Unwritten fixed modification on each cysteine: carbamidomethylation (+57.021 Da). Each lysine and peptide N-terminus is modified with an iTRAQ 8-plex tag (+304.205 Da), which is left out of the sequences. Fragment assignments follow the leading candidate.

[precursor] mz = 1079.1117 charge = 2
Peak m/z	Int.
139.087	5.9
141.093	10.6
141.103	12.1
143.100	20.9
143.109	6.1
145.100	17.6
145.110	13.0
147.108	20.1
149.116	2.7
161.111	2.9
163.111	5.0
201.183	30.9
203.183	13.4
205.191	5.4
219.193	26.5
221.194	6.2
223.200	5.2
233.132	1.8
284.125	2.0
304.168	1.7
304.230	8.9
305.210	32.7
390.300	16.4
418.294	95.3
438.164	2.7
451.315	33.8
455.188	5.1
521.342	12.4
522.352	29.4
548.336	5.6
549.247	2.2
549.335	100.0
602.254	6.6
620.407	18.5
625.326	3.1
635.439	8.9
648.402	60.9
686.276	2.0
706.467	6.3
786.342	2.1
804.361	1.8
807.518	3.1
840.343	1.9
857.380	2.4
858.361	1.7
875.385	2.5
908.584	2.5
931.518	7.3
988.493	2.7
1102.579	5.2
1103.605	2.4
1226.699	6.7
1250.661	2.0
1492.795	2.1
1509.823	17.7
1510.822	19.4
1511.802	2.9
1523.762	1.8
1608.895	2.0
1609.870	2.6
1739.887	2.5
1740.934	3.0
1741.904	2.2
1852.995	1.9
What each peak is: 284.125 (internal PAD), 305.210 (cleaved tag), 390.300 (a1+), 418.294 (b1+), 451.315 (y1+), 455.188 (internal PADGN), 521.342 (a2+), 522.352 (y2+), 549.335 (b2+), 602.254 (internal PADGNF), 620.407 (a3+), 635.439 (y3+), 648.402 (b3+), 706.467 (y4+), 807.518 (y5+), 931.518 (b6+), 1102.579 (b8+), 1226.699 (y9+), 1492.795 (y12-NH3+), 1509.823 (y12+), 1510.822 (y12+ isotope), 1608.895 (y13+)
Best hit: IMVPADGNFTTAIAK
Confidence in the match: 0.99
Mods: only the fixed ones
Calculated monoisotopic mass: 2156.2125 Da
Precursor error: -1.7 ppm
Explained intensity: 64%
Backbone bonds with an ion: 10 of 14
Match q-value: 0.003
Measured neutral mass: 2156.209 Da
Specificity: one end was not made by the enzyme
Order taken from the database: P4-D6, G7-N8, F9-T10

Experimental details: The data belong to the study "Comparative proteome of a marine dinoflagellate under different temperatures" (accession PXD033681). This sample is of Prorocentrum donghaiense origin. Trizol protein extraction, reduction/alkylation, trypsin digestion, C18 desalting, iTRAQ 8-plex labelling, high-pH reversed-phase fractionation, nano-LC-MS/MS on a Q Exactive. The proteins had been digested by trypsin. Instrument used: Q Exactive. Fragmentation used: HCD.